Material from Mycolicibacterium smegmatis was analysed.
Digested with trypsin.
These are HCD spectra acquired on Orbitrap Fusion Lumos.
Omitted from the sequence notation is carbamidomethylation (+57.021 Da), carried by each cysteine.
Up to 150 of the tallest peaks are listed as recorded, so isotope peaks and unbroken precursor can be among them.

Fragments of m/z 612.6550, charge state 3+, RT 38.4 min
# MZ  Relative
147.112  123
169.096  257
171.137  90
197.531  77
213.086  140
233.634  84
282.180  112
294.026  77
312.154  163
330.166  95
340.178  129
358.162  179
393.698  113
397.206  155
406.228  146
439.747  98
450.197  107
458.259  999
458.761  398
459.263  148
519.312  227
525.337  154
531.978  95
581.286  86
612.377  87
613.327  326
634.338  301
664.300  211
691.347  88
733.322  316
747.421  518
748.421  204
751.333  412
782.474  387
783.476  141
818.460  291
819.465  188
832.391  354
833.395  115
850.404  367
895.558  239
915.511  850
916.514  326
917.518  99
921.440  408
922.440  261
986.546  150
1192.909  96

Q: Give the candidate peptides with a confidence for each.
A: (ac)-TSPAHQSVAPALDLSATK [99%]

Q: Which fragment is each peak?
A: y1 at 147.112, int(PA) at 169.096, b2-H2O at 213.086, int(PAL) at 282.180, int(PALD) at 397.206, y4 at 406.228, y9(2+) at 458.259, y9(2+)+i at 458.761, y9(2+)+2i at 459.263, y5 at 519.312, y6 at 634.338, b6 at 664.300, b7-H2O at 733.322, y7 at 747.421, y7+i at 748.421, b7 at 751.333, y8 at 818.460, y8+i at 819.465, b8-H2O at 832.391, b8-H2O+i at 833.395, b8 at 850.404, y9 at 915.511, y9+i at 916.514, y9+2i at 917.518, b9 at 921.440, b9+i at 922.440, y10 at 986.546